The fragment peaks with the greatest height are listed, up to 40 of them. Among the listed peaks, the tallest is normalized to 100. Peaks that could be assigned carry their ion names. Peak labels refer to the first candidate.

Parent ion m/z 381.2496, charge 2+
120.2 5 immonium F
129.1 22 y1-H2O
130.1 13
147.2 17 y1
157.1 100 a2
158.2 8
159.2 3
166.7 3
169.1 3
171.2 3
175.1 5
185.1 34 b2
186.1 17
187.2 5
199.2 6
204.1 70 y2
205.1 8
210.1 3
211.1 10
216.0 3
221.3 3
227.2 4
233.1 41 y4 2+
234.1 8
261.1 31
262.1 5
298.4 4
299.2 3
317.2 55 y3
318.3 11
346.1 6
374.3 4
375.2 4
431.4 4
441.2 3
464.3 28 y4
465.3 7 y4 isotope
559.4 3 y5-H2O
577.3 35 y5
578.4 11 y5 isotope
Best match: ALLFIGK, 0.99
Modified residues: none
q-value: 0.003
Residues the ladder does not order: A1-L2

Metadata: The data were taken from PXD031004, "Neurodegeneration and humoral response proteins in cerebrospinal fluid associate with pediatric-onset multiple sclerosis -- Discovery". Organism(s): Homo sapiens. Recorded for this sample: material: cerebrospinal fluid; time: first demyelinating attack. The proteins underwent trypsin digestion. Which instrument? Orbitrap Fusion. Fragment m/z values are accurate only to about 0.5.